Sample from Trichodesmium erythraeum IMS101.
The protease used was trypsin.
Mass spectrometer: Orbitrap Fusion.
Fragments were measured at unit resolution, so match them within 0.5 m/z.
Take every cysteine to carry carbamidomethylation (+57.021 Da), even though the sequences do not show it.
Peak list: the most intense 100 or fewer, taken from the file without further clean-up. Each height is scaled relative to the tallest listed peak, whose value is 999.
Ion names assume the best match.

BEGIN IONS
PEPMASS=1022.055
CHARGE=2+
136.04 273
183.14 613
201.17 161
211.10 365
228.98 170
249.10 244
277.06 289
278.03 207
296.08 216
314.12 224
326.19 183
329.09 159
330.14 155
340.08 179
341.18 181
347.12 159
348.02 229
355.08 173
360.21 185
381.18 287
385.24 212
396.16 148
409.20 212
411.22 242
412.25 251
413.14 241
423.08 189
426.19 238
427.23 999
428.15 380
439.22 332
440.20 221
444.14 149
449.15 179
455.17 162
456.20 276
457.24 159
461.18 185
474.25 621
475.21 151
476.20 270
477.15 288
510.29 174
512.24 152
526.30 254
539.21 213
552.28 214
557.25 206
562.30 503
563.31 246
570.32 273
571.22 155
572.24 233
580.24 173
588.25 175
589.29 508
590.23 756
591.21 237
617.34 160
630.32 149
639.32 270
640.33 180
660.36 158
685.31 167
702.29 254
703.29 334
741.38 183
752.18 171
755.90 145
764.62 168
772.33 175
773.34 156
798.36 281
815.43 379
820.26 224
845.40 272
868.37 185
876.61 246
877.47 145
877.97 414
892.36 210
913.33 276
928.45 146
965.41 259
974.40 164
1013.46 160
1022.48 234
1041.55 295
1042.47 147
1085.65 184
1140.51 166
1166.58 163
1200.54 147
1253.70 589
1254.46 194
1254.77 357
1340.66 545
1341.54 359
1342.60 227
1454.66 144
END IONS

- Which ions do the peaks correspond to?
  y(4)+ = 360.21, y(5)+ +N = 474.25, y(6)+ +D = 589.29, y(7)+ +I = 702.29, y(8)+ +L = 815.43, y(9)+ +I = 928.45, y(10)+ +I = 1041.55, y(12)+ +PD = 1253.70, y(13)+ +S = 1340.66, b(2)+ +PI = 211.10, b(4)+ +TD = 427.23, b(5)+ +Y = 590.23, b(6)+ +I = 703.29, y(5)-H2O+ = 456.20, y(8)-NH3+ = 798.36, b(4)-H2O+ = 409.20, b(7)-H2O+ = 772.33, a(2)+ = 183.14, b(5)-H2O+ or y(6)-NH3+ = 572.24, b(6)-H2O+ or y(7)-NH3+ = 685.31, immonium Y = 136.04, b(4)+ iso1 = 428.15, y(5)+ iso1 = 475.21, b(5)+ iso1 = 591.21, y(10)+ iso1 = 1042.47, y(13)+ iso1 = 1341.54

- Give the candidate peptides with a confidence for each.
  PITDYISPDIILIDNGGVK (99%)